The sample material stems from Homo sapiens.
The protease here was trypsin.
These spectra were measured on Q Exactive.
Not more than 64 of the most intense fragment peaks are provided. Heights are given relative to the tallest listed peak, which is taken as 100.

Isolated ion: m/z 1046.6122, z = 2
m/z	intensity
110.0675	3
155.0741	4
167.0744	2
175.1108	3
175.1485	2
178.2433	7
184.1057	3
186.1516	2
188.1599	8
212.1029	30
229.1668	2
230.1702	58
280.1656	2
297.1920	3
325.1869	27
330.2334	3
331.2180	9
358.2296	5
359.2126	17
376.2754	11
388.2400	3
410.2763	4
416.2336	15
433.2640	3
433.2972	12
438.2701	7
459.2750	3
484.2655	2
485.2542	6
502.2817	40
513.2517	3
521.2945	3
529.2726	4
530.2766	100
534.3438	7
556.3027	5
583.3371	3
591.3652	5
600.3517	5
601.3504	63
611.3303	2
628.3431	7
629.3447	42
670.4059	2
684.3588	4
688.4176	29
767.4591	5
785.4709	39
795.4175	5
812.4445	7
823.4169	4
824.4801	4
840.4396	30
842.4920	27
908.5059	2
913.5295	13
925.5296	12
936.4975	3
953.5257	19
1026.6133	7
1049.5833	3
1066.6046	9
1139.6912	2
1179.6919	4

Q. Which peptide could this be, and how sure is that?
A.
#1 [+229.1629]-EGNVPNIIIAGPPGTGK[+229.1629] (99%)

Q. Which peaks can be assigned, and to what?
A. 184.11 [internal PN-CO], 212.10 [internal PN], 230.17 [cleaved tag], 325.19 [internal PNI], 331.22 [a1], 359.21 [b1], 376.28 [y1], 388.24 [a2], 416.23 [b2], 433.30 [y2], 438.27 [internal PNII], 502.28 [a3], 513.25 [b3-NH3], 530.28 [b3], 534.34 [y3], 591.37 [y4], 601.35 [a4], 611.33 [b4-H2O], 629.34 [b4], 670.41 [y5-H2O], 688.42 [y5], 767.46 [y6-H2O], 785.47 [y6], 812.44 [a6], 823.42 [b6-NH3], 824.48 [y7-H2O], 840.44 [b6], 842.49 [y7], 913.53 [y8], 925.53 [a7], 936.50 [b7-NH3], 953.53 [b7], 1026.61 [y9], 1049.58 [b8-NH3], 1066.60 [b8], 1139.69 [y10], 1179.69 [b9]

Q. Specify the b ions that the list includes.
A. b1, b2, b3, b4, b6, b7, b8 and b9.